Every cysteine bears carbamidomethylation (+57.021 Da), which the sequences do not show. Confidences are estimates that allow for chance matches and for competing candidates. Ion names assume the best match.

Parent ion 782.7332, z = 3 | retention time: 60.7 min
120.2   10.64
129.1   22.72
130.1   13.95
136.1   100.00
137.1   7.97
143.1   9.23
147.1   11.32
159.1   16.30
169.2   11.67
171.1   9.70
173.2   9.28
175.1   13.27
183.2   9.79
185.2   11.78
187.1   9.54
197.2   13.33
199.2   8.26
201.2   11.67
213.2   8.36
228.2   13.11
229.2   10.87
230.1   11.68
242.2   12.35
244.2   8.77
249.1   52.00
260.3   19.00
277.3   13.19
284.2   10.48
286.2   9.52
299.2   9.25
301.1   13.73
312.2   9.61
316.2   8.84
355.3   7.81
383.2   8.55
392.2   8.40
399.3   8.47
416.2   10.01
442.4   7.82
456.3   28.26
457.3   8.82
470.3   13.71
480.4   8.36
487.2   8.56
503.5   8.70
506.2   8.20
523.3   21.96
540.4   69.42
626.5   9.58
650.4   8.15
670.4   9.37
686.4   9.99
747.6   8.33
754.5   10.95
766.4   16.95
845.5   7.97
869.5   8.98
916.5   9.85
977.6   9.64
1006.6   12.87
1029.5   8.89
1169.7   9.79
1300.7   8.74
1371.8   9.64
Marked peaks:
  129.1 y1-H2O
  136.1 Y immonium
  147.1 y1
  242.2 y2-H2O
  249.1 a2
  260.3 y2
  277.3 b2
  392.2 b3
  456.3 y4
  457.3 y4 isotope
  506.2 b4
  626.5 y6
  686.4 y12(2+)
  754.5 y7
  845.5 b8-NH3
  869.5 y8
  1006.6 y9
  1029.5 b10-NH3
  1169.7 y10
  1300.7 y11
  1371.8 y12
Call: YLDNADAVLAMYHDQGLPVLK (prob. 0.99)
Molecular formula: C106H164N26O32S
Calculated mass: 2345.1726 Da
Matched intensity: 43%
Backbone bonds with an ion: 13 of 20
Source protein: 4-hydroxythreonine-4-phosphate dehydrogenase (pdxA, P58713)
Order taken from the database: Y1-L2, A5-L9, G16-L17, P18-V19

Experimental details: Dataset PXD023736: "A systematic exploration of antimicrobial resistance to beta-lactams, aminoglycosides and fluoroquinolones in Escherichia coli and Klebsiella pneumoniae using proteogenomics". Organism(s): Escherichia coli. Sample details: material: cell pellet; medium: Mueller-Hinton II broth; time: overnight culture. Proteins were proteolysed with trypsin. Mass spectrometer Orbitrap Fusion Lumos, fragmentation HCD. The fragment scans are low resolution (about ±0.5 m/z).